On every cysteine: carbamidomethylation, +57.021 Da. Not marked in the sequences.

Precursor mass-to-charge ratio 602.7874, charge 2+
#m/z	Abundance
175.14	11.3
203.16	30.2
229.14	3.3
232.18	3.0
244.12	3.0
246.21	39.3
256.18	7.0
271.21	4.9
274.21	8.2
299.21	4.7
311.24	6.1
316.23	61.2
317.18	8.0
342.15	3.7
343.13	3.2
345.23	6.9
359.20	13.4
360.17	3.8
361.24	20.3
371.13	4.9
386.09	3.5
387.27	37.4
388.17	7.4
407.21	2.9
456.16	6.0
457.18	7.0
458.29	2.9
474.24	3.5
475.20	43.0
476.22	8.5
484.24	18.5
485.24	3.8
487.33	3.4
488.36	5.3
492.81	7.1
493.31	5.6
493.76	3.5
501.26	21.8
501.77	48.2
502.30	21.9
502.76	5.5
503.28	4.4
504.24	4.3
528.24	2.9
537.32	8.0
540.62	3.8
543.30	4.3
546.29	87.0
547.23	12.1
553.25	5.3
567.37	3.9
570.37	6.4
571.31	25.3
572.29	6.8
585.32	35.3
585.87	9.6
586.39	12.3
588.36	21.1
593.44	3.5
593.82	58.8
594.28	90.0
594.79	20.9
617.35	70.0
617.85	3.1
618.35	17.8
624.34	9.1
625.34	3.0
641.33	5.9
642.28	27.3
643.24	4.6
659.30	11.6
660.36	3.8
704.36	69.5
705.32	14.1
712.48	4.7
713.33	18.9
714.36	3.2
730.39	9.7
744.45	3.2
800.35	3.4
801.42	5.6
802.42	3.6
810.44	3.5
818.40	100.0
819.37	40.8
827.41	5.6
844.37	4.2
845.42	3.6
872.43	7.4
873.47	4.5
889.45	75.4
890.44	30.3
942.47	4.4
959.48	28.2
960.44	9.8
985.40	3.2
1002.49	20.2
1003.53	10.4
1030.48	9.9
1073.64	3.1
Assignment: MALANSAANDAR
How sure: very strong, 99%
Modified residues: none
Share of listed intensity explained: 75%
From protein: Amine oxidase (AB1Y20_008853, A0AB34IUJ0)
Position in protein: 421-432
Protein's organism: Prymnesium parvum
What each peak is: 175.14 is y1 or a2, 203.16 is b2, 229.14 is y2-NH3, 246.21 is y2, 316.23 is b3, 359.20 is a4, 361.24 is y3, 387.27 is b4, 388.17 is b4+i, 475.20 is y4, 476.22 is y4+i, 484.24 is b5-NH3, 485.24 is b5-NH3+i, 501.26 is b5, 501.77 is y10^2, 537.32 is y11^2, 546.29 is y5, 547.23 is y5+i, 570.37 is b6-H2O, 571.31 is b6-NH3, 572.29 is b6-NH3+i, 588.36 is b6, 593.82 is p-H2O^2, 617.35 is y6, 641.33 is b7-H2O, 642.28 is b7-NH3, 643.24 is b7-NH3+i, 659.30 is b7, 660.36 is b7+i, 704.36 is y7, 705.32 is y7+i, 712.48 is b8-H2O, 713.33 is b8-NH3, 714.36 is b8-NH3+i, 730.39 is b8, 800.35 is y8-H2O, 801.42 is y8-NH3, 802.42 is y8-NH3+i, 818.40 is y8, 819.37 is y8+i, 827.41 is b9-NH3, 844.37 is b9, 872.43 is y9-NH3, 873.47 is y9-NH3+i, 889.45 is y9, 890.44 is y9+i, 942.47 is b10-NH3, 959.48 is b10, 960.44 is b10+i, 1002.49 is y10, 1003.53 is y10+i, 1030.48 is b11, 1073.64 is y11

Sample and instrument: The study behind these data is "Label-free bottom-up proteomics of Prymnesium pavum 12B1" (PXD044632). The sample was sourced from Prymnesium parvum. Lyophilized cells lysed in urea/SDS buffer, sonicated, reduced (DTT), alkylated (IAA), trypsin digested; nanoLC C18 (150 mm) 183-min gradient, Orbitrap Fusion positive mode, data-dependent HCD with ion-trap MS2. Experimental condition: strain: 12B1; material: lyophilized cell pellet; extract: tryptic peptides (urea/SDS lysate). Digested with trypsin. Precursors were fragmented using CID; instrument: Orbitrap Fusion. The fragment scans are low resolution (about ±0.5 m/z).